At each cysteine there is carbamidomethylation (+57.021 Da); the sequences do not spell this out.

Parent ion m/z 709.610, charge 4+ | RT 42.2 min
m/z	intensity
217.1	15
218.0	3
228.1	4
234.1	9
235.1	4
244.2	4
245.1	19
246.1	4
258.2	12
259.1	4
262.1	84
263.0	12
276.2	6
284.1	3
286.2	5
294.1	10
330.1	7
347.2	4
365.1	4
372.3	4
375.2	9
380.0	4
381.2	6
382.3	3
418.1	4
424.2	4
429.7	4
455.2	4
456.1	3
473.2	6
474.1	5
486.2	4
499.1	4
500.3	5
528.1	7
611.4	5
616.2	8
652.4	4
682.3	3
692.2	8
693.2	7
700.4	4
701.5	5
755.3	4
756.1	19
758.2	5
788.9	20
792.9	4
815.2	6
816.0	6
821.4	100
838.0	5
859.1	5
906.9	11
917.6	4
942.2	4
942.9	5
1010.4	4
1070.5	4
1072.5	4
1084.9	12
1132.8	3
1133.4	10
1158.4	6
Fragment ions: 294.1 -> y2, 365.1 -> y3, 838.0 -> y14^2, 906.9 -> y15^2, 1010.4 -> y17^2, 756.1 -> y20^3, 788.9 -> y21^3, 821.4 -> y22^3, 262.1 -> b2, 375.2 -> b3, 276.2 -> y2-H2O, 245.1 -> b2-NH3, 455.2 -> b4-NH3, 234.1 -> a2, 1133.4 -> y20^2 or a11
Putative IDs:
- FNIPVSGTHAHALVQAYRDEYTAFK: firm, 99%
Elemental formula: C130H191N35O37 | Calculated mass: 2834.4140 Da | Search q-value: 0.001 | Source protein: Nicotinate phosphoribosyltransferase (pncB, O32090) | Location: 196-220

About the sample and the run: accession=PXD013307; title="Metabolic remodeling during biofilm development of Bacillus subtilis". Sample: Bacillus subtilis subsp. subtilis NCIB 3610 = ATCC 6051 = DSM 10. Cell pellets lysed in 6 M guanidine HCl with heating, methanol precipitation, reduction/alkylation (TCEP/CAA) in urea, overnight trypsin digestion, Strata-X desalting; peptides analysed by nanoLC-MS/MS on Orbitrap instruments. Sample details: strain: NCIB 3610; material: pellicle biofilm cells; time: 32 h. The digestion used trypsin. The experiment used HCD for fragmentation. Fragment m/z values are accurate only to about 0.5.